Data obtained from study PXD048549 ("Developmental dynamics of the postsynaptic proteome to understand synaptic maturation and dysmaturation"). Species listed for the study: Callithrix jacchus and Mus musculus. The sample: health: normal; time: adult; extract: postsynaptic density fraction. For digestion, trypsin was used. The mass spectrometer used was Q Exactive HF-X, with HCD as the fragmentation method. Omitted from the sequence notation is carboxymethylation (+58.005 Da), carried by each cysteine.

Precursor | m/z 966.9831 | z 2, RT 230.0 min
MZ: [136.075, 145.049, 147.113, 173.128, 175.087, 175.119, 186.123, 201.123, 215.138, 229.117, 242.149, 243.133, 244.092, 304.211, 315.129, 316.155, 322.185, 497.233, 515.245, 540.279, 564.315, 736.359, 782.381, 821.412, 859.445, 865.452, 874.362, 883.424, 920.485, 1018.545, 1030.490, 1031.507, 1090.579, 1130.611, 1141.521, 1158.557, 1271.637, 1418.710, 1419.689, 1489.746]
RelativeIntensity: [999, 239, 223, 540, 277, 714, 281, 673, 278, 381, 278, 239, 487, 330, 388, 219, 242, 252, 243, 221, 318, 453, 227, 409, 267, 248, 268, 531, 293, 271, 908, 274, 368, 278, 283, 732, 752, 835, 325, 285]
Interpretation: SIDQAFLQFFGDEFLR
Probability: 99%
Modified residues: none | Precursor error: +5.1 ppm | Explained intensity: 57% | Bonds covered: 10 of 15 | Precursor neutral mass: 1931.952 Da | Residues the ladder does not order: S1-I2, D3-Q4, G11-D12, E13-L15
Ion assignments:
175.119  y1
564.315  y4
736.359  y6
883.424  y7
1030.490  y8
1158.557  y9
1271.637  y10
1418.710  y11
1489.746  y12
201.123  b2
515.245  b5
1141.521  y9-NH3
497.233  b5-H2O
173.128  a2
229.117  internal-ID
242.149  internal-LQ
244.092  internal-DQ
315.129  internal-DQA